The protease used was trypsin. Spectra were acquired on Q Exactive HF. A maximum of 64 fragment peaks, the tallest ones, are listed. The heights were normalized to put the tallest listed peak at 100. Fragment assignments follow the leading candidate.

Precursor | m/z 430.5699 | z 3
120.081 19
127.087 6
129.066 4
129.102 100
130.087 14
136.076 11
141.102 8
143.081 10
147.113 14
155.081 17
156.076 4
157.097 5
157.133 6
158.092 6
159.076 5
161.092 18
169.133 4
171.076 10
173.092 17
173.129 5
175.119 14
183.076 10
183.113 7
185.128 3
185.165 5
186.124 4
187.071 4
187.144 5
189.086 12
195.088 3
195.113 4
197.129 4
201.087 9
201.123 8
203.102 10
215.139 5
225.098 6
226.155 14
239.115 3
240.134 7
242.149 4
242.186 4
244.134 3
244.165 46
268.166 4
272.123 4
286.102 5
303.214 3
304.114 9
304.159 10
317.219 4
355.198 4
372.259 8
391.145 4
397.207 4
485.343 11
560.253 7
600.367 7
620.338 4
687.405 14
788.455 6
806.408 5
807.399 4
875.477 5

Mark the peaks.
129.102 y_1-H2O
130.087 y_1-NH3
147.113 y_1
173.092 a_2
183.076 b_2-H2O
201.087 b_2
226.155 y_2-H2O
244.165 y_2
286.102 int. TSD-H2O
304.114 int. TSD
372.259 y_3
391.145 int. STSD
397.207 b_4-H2O
485.343 y_4
600.367 y_5
687.405 y_6
788.455 y_7
875.477 y_8

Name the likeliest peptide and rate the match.
EAITSTSDIKPK 99%

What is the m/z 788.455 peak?
The identity of the m/z 788.455 peak is y_7: the last 7 residues (TSDIKPK), charge 1+.

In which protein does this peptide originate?
Uncharacterized protein (IFM46972_09234, A0A8H3PD90, Aspergillus udagawae), residues 16 to 27; it is shared, with other genes numbering 5.

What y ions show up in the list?
y1, y2, y3, y4, y5, y6, y7 and y8.

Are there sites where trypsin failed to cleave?
None were missed.